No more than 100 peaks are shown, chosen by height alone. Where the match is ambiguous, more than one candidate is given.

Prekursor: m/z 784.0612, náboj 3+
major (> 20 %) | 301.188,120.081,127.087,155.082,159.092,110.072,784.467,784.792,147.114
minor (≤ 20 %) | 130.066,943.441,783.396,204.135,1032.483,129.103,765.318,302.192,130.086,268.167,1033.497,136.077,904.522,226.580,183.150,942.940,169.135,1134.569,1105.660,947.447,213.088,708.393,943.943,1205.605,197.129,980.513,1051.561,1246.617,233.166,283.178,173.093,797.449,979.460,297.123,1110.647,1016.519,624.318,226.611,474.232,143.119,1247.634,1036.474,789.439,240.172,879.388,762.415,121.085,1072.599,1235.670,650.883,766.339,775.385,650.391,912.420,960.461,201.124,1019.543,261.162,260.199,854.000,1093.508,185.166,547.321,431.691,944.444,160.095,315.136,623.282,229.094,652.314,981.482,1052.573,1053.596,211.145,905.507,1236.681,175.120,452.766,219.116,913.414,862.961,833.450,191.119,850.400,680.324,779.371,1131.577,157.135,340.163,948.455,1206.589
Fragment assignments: [(147.114, "y(1)"), (260.199, "y(2)"), (708.393, "y(6)"), (904.522, "y(8)"), (452.766, "y(8)²⁺"), (1019.543, "y(9)"), (1134.569, "y(10)"), (1205.605, "y(11)"), (155.082, "b(2)"), (340.163, "b(4)"), (765.318, "b(7)"), (1032.483, "b(10)"), (129.103, "y(1)-H2O"), (130.086, "y(1)-NH3"), (127.087, "a(2)"), (268.167, "int(PLG)"), (120.081, "F immonium"), (136.077, "Y immonium"), (121.085, "F immonium 13C")]
Assignment: PGGQYFDPLGLADDPVTFAELK, 99%
Modified residues: none
Elemental formula: C109H160N24O34
Precursor error: +3.8 ppm
Matched intensity: 35%
From protein: Chlorophyll a-b binding protein 3, chloroplastic (LHCB3, Q9S7M0)
Protein positions: 189-210
Taxon: Arabidopsis thaliana
Neutral mass: 2349.162 Da
Stretches of unproven order: P1-G2, G3-Q4, Y5-D7, P8-G10, P15-V16, T17-E20

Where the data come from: Species: Arabidopsis thaliana. Experimental condition: strain: Col-0; genotype: wild type; treatment: 15N metabolic labelling. Digestion was done with trypsin. The mass spectrometer used was Orbitrap Exploris 240, with HCD as the fragmentation method.